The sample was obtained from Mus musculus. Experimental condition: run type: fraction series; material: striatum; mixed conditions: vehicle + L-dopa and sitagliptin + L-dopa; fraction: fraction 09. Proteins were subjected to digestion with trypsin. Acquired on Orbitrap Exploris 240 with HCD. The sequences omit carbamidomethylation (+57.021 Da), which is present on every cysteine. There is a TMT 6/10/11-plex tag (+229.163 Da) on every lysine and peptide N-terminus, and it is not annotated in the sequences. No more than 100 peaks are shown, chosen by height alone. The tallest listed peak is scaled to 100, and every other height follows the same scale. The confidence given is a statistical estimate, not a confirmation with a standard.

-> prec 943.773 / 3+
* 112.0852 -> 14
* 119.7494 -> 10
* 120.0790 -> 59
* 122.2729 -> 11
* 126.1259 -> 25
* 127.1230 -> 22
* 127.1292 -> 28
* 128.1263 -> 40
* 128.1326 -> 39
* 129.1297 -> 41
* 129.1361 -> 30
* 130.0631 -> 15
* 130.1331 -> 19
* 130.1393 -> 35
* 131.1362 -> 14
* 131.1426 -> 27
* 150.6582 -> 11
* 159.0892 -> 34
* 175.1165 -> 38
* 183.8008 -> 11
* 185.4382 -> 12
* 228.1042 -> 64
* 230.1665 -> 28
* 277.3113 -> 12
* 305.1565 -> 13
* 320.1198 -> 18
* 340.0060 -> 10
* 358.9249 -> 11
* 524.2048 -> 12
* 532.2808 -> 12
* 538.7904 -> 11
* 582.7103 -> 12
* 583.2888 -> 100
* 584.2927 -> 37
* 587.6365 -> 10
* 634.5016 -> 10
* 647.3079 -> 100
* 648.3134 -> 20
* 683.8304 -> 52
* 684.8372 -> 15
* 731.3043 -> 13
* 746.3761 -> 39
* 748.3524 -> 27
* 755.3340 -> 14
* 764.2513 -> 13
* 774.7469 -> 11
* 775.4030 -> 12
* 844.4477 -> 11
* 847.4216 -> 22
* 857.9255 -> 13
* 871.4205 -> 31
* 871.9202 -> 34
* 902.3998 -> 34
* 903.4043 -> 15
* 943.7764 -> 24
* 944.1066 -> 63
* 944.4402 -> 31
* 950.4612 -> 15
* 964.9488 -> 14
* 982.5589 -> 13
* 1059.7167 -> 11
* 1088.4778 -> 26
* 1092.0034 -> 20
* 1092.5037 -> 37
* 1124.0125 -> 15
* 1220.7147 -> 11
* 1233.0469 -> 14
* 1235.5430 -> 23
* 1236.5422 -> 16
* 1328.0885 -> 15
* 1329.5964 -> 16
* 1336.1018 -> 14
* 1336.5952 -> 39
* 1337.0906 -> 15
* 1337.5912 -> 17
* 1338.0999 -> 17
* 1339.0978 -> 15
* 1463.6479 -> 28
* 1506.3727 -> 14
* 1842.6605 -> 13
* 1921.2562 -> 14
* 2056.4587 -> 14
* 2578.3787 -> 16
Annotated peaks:
  175.1165 y_1+ +R
  583.2888 y_4+ +FNF
  755.3340 y_6+ +GD
  902.3998 y_7+ +F
  1088.4778 y_8+ +W
  1235.5430 y_9+ +F
  1463.6479 y_11+ +EV
  1092.0034 y_17++
  532.2808 b_4+
  647.3079 b_5+ +D
  746.3761 b_6+ +V
  847.4216 b_7+ +T
  683.8304 b_11++
  748.3524 b_12++ +E
  871.4205 b_14++ +VF
  1124.0125 b_18++
  1328.0885 b_21++ +FNF
  305.1565 y_2-NH3+
  943.7764 p+++
  320.1198 internal FGD
  524.2048 internal DFNF
  112.0852 immonium R-NH3
  120.0790 immonium F
  159.0892 immonium W
  230.1665 whole tag
  126.1259 tag reporter
  127.1230 tag reporter
  127.1292 tag reporter
  128.1263 tag reporter
  128.1326 tag reporter
  129.1297 tag reporter
  129.1361 tag reporter
  130.1331 tag reporter
  130.1393 tag reporter
  131.1362 tag reporter
  131.1426 tag reporter
  584.2927 y_4+ iso1
  648.3134 b_5+ iso1
  871.9202 b_14++ iso1
  903.4043 y_7+ iso1
  944.1066 p+++ iso1
  944.4402 p+++ iso2
  1092.5037 y_17++ iso1
  1236.5422 y_9+ iso1
Shortlist: {"SSAGDVTTRFDEVFWFGDFNFR": "high, 99%"}
Formula: C128[13C]4H182N31[15N]O38; Calculated mass: 2828.3397 Da; Matched intensity: 70%; From protein: Phosphatidylinositol polyphosphate 5-phosphatase type IV (Inpp5e, Q9JII1); Protein positions: 463-484; Taxon: Mus musculus